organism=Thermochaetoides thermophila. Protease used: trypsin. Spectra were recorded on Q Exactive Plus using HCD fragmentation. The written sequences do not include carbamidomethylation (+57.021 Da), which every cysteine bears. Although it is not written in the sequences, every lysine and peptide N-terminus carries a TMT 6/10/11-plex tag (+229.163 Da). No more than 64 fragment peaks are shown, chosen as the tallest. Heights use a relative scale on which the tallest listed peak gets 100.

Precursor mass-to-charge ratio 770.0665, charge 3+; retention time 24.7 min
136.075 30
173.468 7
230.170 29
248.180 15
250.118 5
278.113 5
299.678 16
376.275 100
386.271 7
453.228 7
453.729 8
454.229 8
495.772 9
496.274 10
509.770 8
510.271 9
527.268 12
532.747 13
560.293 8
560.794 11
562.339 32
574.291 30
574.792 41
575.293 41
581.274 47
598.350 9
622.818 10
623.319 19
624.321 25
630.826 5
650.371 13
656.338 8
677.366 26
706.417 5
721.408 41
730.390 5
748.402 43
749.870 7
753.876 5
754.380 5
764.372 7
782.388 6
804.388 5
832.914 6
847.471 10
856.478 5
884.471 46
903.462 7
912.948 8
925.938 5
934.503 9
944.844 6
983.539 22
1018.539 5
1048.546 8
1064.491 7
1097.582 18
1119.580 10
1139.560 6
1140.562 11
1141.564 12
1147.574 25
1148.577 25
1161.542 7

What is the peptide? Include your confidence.
SLGYAYVNYNSVADGEK [99%]

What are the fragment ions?
imm Y (136.075), intact tag (230.170), internal-NY-CO (250.118), internal-NY (278.113), y1 (376.275), y3 (562.339), b4 (650.371), y4 (677.366), b5 (721.408), y5-H2O (730.390), y5 (748.402), y6 (847.471), a6 (856.478), b6 (884.471), y7 (934.503), b7 (983.539), y8 (1048.546), b8 (1097.582)